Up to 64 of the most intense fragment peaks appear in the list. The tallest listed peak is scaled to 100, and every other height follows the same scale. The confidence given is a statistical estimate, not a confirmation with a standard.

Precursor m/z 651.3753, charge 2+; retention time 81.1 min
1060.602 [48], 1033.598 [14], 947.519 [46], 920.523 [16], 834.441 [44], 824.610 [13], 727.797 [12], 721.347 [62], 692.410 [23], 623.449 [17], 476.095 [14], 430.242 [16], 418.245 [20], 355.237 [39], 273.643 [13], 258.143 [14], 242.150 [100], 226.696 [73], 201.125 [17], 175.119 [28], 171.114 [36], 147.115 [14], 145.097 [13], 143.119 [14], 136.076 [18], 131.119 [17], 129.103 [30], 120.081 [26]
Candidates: {"IQLLISTDATAR": 0.99}
Molecular formula: C56H100N16O19; Monoisotopic mass: 1300.7351 Da; Precursor mass error: +0.8 ppm; Share of listed intensity explained: 51%; Cleavages seen: 6 of 11; Protein's organism: Homo sapiens; Precursor neutral mass: 1300.736 Da; Order not fixed by the main ion series: I1-Q2, S6-D8, A9-A11
Assignments:
175.119: y1 +R
418.245: y4 +ATA
721.347: y7 +STD
834.441: y8 +I
947.519: y9 +L
1060.602: y10 +L
242.150: b2 +IQ
355.237: b3 +L
201.125: int IS

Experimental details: Species sampled: Homo sapiens. The study asks how G-quadruplex structures in core promoter DNA influence transcription by identifying nuclear proteins that bind a biotin-labeled G4-forming core promoter DNA. Pull-downs with HEK293T nuclear extract were done with or without the G4-stabilizing ligand TMPyP4 (20 µM). The sample: strain: HEK293T; material: nuclear extract; extract: pull-down with biotinylated G4-containing core promoter DNA; treatment: TMPyP4; dose: 20 µM. Enzyme: trypsin. Fragment spectra were generated by HCD and measured on Orbitrap Exploris 480.